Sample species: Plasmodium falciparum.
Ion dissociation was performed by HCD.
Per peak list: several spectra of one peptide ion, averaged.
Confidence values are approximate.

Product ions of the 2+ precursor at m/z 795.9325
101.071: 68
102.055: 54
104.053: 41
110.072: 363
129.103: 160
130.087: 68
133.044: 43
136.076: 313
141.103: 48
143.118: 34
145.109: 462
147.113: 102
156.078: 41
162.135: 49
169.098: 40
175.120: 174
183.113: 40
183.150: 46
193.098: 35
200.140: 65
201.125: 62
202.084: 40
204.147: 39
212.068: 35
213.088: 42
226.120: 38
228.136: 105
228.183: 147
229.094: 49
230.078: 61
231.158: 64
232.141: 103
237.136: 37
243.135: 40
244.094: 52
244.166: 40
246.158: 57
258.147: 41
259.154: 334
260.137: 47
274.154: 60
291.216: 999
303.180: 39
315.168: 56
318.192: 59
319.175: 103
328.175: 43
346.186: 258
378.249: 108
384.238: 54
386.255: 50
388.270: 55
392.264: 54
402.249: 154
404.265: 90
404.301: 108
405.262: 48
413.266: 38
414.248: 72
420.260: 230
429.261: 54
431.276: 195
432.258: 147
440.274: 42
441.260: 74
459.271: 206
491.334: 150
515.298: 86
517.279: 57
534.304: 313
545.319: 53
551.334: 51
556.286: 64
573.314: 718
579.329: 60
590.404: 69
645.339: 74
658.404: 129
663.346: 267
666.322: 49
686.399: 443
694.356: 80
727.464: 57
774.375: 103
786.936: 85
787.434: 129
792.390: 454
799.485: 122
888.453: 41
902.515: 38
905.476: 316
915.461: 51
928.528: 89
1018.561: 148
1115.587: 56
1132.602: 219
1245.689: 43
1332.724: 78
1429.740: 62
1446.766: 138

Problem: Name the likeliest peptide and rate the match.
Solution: (itraq4)-NSLNLIEENEK(itraq4) [99%]

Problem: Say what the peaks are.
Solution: 102.055 immonium E | 145.109 intact tag | 183.113 int SL-H2O | 200.140 int LN-CO | 201.125 int SL | 228.136 int LN | 231.158 a1 | 243.135 int IE | 244.094 int EN | 259.154 b1 | 291.216 y1 | 315.168 int SLN | 318.192 a2 | 328.175 b2-H2O | 346.186 b2 | 402.249 y2-H2O | 420.260 y2 | 431.276 a3 | 441.260 b3-H2O | 459.271 b3 | 517.279 y3-NH3 | 534.304 y3 | 545.319 a4 | 556.286 b4-NH3 | 573.314 b4 | 645.339 y4-H2O | 658.404 a5 | 663.346 y4 | 686.399 b5 | 774.375 y5-H2O | 786.936 parent-H2O++ | 787.434 parent-H2O++ isotope | 792.390 y5 | 799.485 b6 | 888.453 y6-NH3 | 905.476 y6 | 928.528 b7 | 1018.561 y7 | 1115.587 y8-NH3 | 1132.602 y8 | 1245.689 y9 | 1332.724 y10

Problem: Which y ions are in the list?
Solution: y1, y2, y3, y4, y5, y6, y7, y8, y9 and y10.

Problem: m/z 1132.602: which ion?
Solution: mz=1132.602; ion=y8; description=the last 8 residues (NLIEENEK), charge 1+

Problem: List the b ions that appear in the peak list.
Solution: b1, b2, b3, b4, b5, b6 and b7.